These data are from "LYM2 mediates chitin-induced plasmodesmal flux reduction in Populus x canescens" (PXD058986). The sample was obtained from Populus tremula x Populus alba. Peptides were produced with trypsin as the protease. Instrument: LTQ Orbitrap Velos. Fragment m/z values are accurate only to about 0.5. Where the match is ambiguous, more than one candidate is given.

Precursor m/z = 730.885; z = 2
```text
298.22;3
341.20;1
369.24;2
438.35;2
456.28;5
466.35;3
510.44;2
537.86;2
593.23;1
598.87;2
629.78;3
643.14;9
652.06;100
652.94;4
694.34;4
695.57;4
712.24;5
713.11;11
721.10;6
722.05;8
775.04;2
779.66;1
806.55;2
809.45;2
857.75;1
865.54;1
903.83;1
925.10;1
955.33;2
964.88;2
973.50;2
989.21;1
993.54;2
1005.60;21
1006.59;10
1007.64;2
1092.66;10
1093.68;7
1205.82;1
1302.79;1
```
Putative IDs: {"ASPLSPVDLATFS(+27.99)K": 0.55, "ASPLSPVDLAT(+27.99)FSK": 0.30}
Same sequence; the site is what is uncertain.
Ion assignments (best match): b_5-H2O+ (438.35) | b_5+ (456.28) | y_12-H2O++ (643.14) | y_12++ (652.06) | y_6+ (694.34) | y_13++ (695.57) | parent-H2O++ (722.05) | y_9+ (1005.60) | y_9+ iso1 (1006.59) | y_10+ (1092.66) | y_10+ iso1 (1093.68)